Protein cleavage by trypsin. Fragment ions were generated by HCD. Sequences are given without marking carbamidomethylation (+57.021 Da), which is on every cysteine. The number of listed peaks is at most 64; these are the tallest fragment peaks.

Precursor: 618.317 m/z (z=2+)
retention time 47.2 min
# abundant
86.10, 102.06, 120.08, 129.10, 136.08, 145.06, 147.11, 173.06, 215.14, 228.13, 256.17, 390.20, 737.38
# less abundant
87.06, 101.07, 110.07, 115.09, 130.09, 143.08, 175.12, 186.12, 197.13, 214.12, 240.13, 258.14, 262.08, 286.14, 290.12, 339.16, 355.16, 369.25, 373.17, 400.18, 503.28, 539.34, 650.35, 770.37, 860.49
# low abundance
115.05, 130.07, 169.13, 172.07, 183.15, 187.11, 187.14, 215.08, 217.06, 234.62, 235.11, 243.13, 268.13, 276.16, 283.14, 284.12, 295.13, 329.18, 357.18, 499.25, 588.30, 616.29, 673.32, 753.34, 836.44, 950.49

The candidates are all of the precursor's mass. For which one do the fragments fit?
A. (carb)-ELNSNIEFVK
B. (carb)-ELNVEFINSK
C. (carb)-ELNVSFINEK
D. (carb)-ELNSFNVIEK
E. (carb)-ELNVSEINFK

Which one? C, (carb)-ELNVSFINEK. Ion matches (b and y): 6 for A, 8 for B, 12 for C, 7 for D and 9 for E.

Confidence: firm, 99%
Matched peaks:
* 147.11 = y1
* 276.16 = y2
* 390.20 = y3
* 503.28 = y4
* 650.35 = y5
* 737.38 = y6
* 836.44 = y7
* 950.49 = y8
* 173.06 = b1
* 286.14 = b2
* 400.18 = b3
* 499.25 = b4
* 129.10 = y1-H2O
* 130.09 = y1-NH3
* 373.17 = y3-NH3
* 268.13 = b2-H2O
* 145.06 = a1
* 258.14 = a2
* 186.12 = NV-CO internal
* 187.11 = VS internal
* 214.12 = NV internal
* 228.13 = LN internal
* 235.11 = SF internal
* 339.16 = INE-H2O internal
* 357.18 = INE internal
* 86.10 = immonium L/I
* 87.06 = immonium N
* 102.06 = immonium E
* 120.08 = immonium F